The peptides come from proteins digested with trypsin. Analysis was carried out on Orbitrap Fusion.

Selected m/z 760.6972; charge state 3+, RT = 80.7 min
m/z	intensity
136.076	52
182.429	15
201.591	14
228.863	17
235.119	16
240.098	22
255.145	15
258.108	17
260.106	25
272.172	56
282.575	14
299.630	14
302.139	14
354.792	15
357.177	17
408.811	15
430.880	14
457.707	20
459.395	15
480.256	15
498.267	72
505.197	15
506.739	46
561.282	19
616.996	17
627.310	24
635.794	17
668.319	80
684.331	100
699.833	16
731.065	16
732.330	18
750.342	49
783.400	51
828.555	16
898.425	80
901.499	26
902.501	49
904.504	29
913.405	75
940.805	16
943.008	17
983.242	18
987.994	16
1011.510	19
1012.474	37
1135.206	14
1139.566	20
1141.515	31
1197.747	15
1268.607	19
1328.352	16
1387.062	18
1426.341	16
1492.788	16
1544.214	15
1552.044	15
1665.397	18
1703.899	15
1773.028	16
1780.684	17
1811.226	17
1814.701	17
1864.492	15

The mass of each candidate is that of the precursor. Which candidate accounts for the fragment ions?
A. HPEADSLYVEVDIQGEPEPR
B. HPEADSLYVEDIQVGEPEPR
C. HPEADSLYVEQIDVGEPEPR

Select C (HPEADSLYVEQIDVGEPEPR).

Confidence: very strong, 99%
Peak annotations:
* 272.172 = y2
* 498.267 = y4
* 627.310 = y5
* 684.331 = y6
* 783.400 = y7
* 898.425 = y8
* 1011.510 = y9
* 1139.566 = y10
* 1268.607 = y11
* 235.119 = b2
* 750.342 = b7
* 913.405 = b8
* 1012.474 = b9
* 506.739 = b9++
* 1141.515 = b10
* 255.145 = y2-NH3
* 480.256 = y4-H2O
* 561.282 = y10-H2O++
* 732.330 = b7-H2O
* 240.098 = int(EQ-H2O)
* 258.108 = int(EQ)
* 357.177 = int(VEQ)
* 136.076 = imm. Y